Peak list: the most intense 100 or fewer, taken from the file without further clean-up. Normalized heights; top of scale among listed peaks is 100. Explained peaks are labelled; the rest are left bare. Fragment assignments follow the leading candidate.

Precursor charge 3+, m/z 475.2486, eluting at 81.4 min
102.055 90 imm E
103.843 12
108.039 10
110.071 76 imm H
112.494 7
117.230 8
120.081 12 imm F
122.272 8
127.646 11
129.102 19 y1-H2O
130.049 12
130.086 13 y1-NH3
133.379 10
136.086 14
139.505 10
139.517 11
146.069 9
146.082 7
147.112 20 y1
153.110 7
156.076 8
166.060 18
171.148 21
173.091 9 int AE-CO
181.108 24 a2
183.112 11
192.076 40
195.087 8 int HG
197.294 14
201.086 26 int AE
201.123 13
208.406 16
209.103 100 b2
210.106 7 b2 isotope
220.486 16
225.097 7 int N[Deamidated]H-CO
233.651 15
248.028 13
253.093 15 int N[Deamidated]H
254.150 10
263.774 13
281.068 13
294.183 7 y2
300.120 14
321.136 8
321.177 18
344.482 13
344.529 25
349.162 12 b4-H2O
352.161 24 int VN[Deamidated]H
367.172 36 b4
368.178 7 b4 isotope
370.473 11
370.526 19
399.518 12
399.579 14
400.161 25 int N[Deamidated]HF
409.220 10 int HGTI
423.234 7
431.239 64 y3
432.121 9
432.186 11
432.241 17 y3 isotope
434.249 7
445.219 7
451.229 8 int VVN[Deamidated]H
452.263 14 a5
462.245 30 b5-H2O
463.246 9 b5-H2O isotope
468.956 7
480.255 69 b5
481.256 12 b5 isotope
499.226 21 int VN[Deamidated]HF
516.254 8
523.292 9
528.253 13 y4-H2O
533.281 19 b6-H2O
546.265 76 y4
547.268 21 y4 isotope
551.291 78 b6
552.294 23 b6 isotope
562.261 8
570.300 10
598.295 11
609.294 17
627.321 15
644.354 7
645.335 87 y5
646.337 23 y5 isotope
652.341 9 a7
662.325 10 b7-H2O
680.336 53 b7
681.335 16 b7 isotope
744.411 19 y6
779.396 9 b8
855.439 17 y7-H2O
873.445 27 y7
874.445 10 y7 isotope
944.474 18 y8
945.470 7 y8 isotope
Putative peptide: AHGTIAEVVN[Deamidated]HFK [high, 99%]
Formula: C64H98N18O19 | Error: -1.1 ppm | Matched intensity: 68% | Backbone bonds with an ion: 10 of 12 | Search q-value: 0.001 | Measured neutral mass: 1422.724 Da

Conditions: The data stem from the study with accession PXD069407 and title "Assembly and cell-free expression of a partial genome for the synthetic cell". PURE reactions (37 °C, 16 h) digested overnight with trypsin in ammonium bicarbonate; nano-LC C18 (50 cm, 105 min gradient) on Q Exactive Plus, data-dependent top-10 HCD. Recorded for this sample: material: cell-free expression reaction (PURE system); time: 16 h at 37 °C; extract: tryptic digest. Proteolytic enzyme: trypsin.